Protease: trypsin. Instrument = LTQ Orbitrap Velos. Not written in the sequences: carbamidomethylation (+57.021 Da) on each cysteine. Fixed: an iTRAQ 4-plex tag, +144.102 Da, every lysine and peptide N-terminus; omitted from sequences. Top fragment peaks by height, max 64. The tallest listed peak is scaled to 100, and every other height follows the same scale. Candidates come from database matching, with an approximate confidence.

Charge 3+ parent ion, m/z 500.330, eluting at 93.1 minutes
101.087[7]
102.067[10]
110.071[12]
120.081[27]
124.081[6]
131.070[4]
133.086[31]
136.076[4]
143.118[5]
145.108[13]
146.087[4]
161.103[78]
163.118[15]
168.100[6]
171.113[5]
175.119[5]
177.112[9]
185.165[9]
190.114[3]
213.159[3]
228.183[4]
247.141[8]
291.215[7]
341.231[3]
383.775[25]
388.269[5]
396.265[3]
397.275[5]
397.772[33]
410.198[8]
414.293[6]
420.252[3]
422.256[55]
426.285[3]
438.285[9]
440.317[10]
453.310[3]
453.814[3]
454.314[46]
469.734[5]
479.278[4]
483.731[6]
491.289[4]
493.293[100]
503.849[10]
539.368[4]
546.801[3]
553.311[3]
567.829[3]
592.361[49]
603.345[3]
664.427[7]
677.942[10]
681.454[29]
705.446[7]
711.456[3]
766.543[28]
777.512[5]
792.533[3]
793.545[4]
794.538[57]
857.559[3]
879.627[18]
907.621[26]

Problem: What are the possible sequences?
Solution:
* LRPLGLLVAMK (0.99)

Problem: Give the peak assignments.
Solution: 493.293 y3; 794.538 b6; 422.256 y2; 592.361 y4; 454.314 b7++; 397.772 b6++; 681.454 b5; 766.543 a6; 907.621 b7; 879.627 a7; 145.108 tag ion; 503.849 b8++; 185.165 internal LV-CO; 705.446 y5; 664.427 b5-NH3; 291.215 y1; 414.293 b2; 777.512 b6-NH3; 171.113 internal LG; 143.118 internal LG-CO; 397.275 internal LGLL; 539.368 b9++; 213.159 internal LV; 341.231 b5++